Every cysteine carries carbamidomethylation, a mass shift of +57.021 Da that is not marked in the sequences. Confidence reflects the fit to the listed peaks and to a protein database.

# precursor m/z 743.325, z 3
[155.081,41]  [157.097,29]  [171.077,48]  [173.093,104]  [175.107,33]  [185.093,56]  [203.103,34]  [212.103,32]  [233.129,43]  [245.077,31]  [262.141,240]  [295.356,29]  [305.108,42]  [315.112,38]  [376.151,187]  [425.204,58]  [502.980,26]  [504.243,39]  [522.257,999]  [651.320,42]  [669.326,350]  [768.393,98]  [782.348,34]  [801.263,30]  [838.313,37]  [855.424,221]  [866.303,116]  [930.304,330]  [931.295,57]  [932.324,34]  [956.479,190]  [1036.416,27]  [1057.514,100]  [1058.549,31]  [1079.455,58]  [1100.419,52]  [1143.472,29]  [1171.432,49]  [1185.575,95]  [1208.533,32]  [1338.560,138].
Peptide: ATCGNM[+15.9949]GAEIGATTSVFPYDK, carrying a sodium ion in place of a proton (+21.982 Da) at an undetermined site (probable, 90%)
Taxon: Sordaria macrospora
Marked peaks: 522.257 (y4); 669.326 (y5); 930.304 (b9); 262.141 (y2); 855.424 (y7); 956.479 (y8); 376.151 (int. PYD); 866.303 (b9-CH4SO); 173.093 (b2); 1057.514 (y9); 768.393 (y6); 1185.575 (y11); 425.204 (y3); 185.093 (int. TT-H2O); 1100.419 (b11); 1171.432 (b12); 651.320 (y5-H2O); 155.081 (b2-H2O); 504.243 (y4-H2O); 315.112 (b3-H2O); 203.103 (int. TT); 175.107 (int. TT-CO); 1036.416 (b11-CH4SO)

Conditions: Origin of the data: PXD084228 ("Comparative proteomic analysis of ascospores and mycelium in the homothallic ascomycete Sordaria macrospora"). Source organism: Sordaria macrospora. Experimental condition: genotype: wild type; medium: SWG medium. enzyme=trypsin. Setup: Q Exactive HF, HCD.